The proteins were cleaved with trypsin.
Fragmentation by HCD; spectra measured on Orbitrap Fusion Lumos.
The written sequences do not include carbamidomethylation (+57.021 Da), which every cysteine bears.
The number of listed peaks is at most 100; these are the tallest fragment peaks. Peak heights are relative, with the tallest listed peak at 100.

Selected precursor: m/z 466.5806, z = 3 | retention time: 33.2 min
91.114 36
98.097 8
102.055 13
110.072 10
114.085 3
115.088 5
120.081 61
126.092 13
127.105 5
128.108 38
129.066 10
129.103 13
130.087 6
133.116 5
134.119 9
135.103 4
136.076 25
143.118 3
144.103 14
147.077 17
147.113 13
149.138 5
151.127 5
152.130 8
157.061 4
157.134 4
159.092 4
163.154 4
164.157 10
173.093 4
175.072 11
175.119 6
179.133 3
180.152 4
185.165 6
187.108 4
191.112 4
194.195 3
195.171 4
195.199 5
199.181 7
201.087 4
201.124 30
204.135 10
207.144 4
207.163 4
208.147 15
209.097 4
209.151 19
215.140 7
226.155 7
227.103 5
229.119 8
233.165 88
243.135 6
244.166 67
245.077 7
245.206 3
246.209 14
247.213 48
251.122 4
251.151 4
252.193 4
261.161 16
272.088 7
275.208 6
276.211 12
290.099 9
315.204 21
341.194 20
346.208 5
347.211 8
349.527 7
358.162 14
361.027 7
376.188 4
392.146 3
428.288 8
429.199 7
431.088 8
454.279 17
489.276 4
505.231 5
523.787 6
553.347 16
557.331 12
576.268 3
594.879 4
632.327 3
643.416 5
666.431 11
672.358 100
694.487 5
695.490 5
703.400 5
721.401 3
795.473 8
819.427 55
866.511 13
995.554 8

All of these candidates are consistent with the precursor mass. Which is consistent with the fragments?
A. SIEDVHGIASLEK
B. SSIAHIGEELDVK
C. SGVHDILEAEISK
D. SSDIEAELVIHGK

Best fit: D
Matched fragment ions of the b and y series: 2 for A, 2 for B, 1 for C and 11 for D.

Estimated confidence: confident, 99%
Peak labels:
102.055,E immonium
110.072,H immonium
129.103,y(1)-H2O
130.087,y(1)-NH3
147.077,a(2)
147.113,y(1)
157.061,b(2)-H2O
175.072,b(2)
187.108,y(2)-NH3
204.135,y(2)
272.088,b(3)-H2O
290.099,b(3)
341.194,y(3)
454.279,y(4)
489.276,y(9)-H2O++
553.347,y(5)
666.431,y(6)
795.473,y(7)
866.511,y(8)
995.554,y(9)
Apparently also in the isolation window: LFDEIAPK, 2+, precursor 466.76. Ions: y(2) 244.166, b(2) 261.161, y(3) 315.204, b(3) 376.188, y(4) 428.288, b(4) 505.231, y(5) 557.331, y(6) 672.358, y(7) 819.427